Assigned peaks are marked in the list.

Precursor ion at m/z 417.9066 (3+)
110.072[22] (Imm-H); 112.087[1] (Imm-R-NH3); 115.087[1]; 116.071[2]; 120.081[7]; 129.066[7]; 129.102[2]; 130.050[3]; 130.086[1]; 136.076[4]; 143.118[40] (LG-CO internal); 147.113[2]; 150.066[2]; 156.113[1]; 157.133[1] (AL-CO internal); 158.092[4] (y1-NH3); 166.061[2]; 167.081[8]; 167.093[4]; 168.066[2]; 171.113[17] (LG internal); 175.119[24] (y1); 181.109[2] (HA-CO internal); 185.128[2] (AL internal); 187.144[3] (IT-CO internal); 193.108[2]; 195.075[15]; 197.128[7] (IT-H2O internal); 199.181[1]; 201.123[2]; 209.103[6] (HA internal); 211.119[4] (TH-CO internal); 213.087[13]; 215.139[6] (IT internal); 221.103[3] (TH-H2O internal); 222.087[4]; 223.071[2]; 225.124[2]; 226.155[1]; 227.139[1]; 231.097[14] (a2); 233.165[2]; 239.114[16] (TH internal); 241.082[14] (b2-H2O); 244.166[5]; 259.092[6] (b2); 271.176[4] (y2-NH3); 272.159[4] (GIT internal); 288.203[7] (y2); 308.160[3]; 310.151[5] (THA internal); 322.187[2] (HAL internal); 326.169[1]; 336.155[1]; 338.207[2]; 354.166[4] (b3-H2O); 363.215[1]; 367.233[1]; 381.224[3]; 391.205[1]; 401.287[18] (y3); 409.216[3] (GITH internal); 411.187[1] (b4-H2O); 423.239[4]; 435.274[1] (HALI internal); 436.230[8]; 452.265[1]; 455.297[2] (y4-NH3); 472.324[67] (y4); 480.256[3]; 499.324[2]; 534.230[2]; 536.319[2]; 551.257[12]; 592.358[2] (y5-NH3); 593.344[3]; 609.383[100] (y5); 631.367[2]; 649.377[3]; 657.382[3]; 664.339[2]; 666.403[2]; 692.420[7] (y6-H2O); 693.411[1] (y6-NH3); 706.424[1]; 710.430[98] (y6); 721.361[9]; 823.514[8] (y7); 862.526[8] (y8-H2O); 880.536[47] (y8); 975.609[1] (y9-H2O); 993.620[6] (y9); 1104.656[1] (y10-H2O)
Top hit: EELGITHALIR
Reliability: very strong
Modified residues: none
Calculated mass: 1250.6983 Da
Precursor mass error: -0.3 ppm
Bond coverage: 9 of 10
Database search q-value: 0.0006
Species: Spodoptera frugiperda

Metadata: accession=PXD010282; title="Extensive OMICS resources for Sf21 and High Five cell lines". Species listed for the study: Spodoptera frugiperda and Trichoplusia ni. Sample conditions: strain: Sf21; material: cells; extract: tryptic peptides, high pH reversed-phase prefractionated; method: MaxQuant Andromeda peak list, HCD FTMS. The peptides result from digestion with trypsin. Fragment peaks have been charge-reduced to 1+ wherever their charge could be determined.